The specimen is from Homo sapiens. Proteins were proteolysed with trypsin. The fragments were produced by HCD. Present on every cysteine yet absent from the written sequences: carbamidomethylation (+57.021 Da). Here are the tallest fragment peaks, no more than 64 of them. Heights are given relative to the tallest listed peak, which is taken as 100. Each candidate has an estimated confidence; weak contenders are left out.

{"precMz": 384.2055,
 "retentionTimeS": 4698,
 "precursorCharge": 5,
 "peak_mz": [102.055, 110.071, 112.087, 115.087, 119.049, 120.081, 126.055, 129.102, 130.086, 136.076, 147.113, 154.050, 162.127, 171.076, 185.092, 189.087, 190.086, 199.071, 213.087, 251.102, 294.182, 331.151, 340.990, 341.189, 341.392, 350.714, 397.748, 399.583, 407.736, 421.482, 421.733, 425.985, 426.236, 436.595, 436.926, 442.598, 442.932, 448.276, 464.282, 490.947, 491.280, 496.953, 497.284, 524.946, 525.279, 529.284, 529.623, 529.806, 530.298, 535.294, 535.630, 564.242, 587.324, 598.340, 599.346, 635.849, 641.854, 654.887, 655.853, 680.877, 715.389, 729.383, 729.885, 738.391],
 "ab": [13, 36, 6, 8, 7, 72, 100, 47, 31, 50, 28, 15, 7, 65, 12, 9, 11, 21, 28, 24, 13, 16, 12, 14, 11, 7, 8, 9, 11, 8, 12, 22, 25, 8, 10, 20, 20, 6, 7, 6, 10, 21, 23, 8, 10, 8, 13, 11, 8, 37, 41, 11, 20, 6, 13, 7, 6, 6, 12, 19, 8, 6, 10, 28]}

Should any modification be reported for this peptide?
Negative.

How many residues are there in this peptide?
The peptide is 15 residues long.

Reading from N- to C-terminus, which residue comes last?
Lysine [K].

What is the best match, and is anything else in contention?
ESPDYERIINLRHFK
Probability correct: 0.99

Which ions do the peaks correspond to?
- 102.055: a1
- 110.071: H immonium
- 112.087: R-NH3 immonium
- 120.081: F immonium
- 129.102: y1-H2O
- 130.086: y1-NH3
- 136.076: Y immonium
- 147.113: y1
- 189.087: a2
- 199.071: b2-H2O
- 294.182: y2
- 340.990: y13^5
- 341.189: y13^5+i
- 341.392: y13^5+2i
- 350.714: y5^2
- 399.583: y9^3
- 407.736: y6^2
- 442.598: y10^3
- 442.932: y10^3+i
- 464.282: y7^2
- 496.953: y11^3
- 497.284: y11^3+i
- 535.294: y12^3
- 535.630: y12^3+i
- 564.242: int(DYER)
- 654.887: y10-NH3^2